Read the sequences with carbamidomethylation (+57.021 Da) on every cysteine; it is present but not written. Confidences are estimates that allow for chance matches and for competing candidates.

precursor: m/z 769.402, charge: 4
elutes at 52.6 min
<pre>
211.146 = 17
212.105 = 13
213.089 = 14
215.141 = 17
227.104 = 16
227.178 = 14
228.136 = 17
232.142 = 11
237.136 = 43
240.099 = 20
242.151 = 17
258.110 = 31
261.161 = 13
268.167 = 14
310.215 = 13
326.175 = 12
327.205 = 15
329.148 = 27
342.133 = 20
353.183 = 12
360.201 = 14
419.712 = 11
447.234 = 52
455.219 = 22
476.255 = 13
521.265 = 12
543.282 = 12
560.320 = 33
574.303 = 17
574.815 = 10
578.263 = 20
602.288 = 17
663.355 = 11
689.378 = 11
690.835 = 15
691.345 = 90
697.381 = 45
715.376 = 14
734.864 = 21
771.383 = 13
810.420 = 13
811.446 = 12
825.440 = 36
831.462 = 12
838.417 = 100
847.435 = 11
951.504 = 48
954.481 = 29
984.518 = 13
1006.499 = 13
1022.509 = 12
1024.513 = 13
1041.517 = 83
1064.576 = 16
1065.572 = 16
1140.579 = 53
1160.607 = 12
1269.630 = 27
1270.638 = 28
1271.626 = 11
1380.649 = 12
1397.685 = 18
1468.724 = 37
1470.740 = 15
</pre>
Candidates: {"HVPDEIFLLTAEQIAQEVSEQHLSQGR": "99%"}
Modified residues: none; Share of listed intensity explained: 78%; Stretches of unproven order: H1-V2, P3-E5, T10-I14, G26-R27
Ions assigned: b7 at 838.417 | b6 at 691.345 | y9 at 1041.517 | y10 at 1140.579 | y4 at 447.234 | b8 at 951.504 | y6 at 697.381 | b2 at 237.136 | y13 at 1468.724 | y7 at 825.440 | y5 at 560.320 | internal-EQ at 258.110 | y8 at 954.481 | y11 M+1 at 1270.638 | y11 at 1269.630 | internal-AEQ at 329.148 | internal-PDEI at 455.219 | y13^2+ at 734.864 | internal-EQ-H2O at 240.099 | internal-PDE at 342.133 | b5 at 578.263 | y12 at 1397.685 | internal-QI at 242.151 | internal-LT at 215.141 | internal-PDEIF at 602.288 | b9 at 1064.576 | b9 M+1 at 1065.572 | y12-NH3^2+ at 690.835 | internal-LL at 227.178 | y3 at 360.201 | internal-PD at 213.089 | internal-PDEIFL at 715.376 | internal-IF at 261.161 | b8^2+ at 476.255 | a7 at 810.420 | y12-NH3 at 1380.649 | y9^2+ at 521.265 | a6 at 663.355 | y2 at 232.142 | b7^2+ at 419.712

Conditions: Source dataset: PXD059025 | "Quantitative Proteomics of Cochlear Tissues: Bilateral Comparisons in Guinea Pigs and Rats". Species listed for the study: Rattus norvegicus and Cavia porcellus. Recorded for this sample: run type: fraction series; material: cochlea (whole tissue); health: healthy; extract: SDS-PAGE in-gel trypsin digest; fraction: gel slice 4. Proteolytic enzyme: trypsin. For these measurements the instrument was Q Exactive and fragmentation was done by HCD.